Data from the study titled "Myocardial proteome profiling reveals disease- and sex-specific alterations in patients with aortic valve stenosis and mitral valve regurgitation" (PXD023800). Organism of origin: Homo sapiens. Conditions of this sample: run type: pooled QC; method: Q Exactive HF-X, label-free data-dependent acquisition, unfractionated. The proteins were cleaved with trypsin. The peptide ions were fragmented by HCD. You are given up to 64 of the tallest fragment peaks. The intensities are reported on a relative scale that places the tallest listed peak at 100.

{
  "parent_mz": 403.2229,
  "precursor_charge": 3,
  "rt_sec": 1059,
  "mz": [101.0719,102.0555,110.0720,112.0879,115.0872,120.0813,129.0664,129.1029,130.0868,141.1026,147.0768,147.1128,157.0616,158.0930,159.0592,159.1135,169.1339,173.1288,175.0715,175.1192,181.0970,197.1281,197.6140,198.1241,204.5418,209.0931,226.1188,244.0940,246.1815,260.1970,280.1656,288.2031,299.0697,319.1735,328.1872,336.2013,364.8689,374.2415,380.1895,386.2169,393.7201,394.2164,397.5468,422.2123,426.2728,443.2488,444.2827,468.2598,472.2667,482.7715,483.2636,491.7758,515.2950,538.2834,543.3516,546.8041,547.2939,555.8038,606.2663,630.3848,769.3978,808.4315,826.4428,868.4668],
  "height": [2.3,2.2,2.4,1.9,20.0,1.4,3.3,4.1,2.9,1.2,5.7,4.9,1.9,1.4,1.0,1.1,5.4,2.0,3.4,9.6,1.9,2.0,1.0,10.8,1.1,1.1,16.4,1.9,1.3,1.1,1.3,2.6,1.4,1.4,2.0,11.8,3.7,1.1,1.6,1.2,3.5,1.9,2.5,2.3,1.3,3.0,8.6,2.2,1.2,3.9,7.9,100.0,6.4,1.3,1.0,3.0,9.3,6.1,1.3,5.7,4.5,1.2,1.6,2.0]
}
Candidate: PQPVDRPVGSR
ID confidence: 99%
PTMs: none
Elemental formula: C51H86N18O16
Theoretical neutral mass: 1206.6469 Da
Error: -0.0 ppm
Intensity explained: 66%
From protein: Xin actin-binding repeat-containing protein 1 (XIRP1, Q702N8)
Organism: Homo sapiens
Neutral mass: 1206.647 Da
Annotated peaks: {"imm. Q": 101.0719, "imm. R-NH3": 112.0879, "y1-NH3+": 158.0930, "internal PV-CO": 169.1339, "y1+": 175.1192, "internal PV": 197.1281, "a2+": 198.1241, "b2-NH3+": 209.0931, "b2+": 226.1188, "y3+": 319.1735, "y9+++": 328.1872, "y6++": 336.2013, "precursor-NH3+++": 397.5468, "y8++": 443.2488, "internal PVDR": 468.2598, "y9-H2O++": 482.7715, "y9-NH3++": 483.2636, "y9++": 491.7758, "y5+": 515.2950, "y10-H2O++": 546.8041, "y10-NH3++": 547.2939, "y10++": 555.8038, "y7-NH3+": 769.3978, "y8-NH3+": 868.4668}